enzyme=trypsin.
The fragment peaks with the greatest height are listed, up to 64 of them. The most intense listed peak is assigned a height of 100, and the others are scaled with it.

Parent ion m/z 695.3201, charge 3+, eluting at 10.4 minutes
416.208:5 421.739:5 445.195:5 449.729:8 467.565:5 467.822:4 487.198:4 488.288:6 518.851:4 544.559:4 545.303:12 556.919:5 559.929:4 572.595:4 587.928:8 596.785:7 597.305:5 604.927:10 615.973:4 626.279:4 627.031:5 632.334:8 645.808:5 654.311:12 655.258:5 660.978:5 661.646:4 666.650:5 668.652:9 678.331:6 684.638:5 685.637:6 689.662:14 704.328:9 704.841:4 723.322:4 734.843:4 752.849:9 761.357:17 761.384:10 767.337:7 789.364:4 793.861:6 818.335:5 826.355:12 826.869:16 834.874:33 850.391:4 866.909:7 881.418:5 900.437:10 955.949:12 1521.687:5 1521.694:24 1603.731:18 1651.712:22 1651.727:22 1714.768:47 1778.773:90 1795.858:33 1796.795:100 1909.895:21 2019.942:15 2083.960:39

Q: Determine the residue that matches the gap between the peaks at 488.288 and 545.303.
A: The distance between the peaks is 57.015, which fits the residue mass of glycine (G), 57.021.

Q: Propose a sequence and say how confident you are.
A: SSIQM[Oxidation]NTNFFHESGLEAR
Confidence: 0.99

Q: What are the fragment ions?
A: y4 (488.288) | y5 (545.303) | y6 (632.334) | y7 (761.384) | y8^2 (449.729) | y10^2 (596.785) | y12^2 (704.328) | y13 (1521.694) | y13^2 (761.357) | y14^2 (834.874) | y15 (1796.795) | y16 (1909.895) | b4 (416.208) | y8-NH3 (881.418) | y13-NH3^2 (752.849) | y14-NH3 (1651.712) | y14-NH3^2 (826.355) | y15-H2O (1778.773)

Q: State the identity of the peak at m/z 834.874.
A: m/z 834.874, ion y14^2, the last 14 residues (MNTNFFHESGLEAR), charge 2+.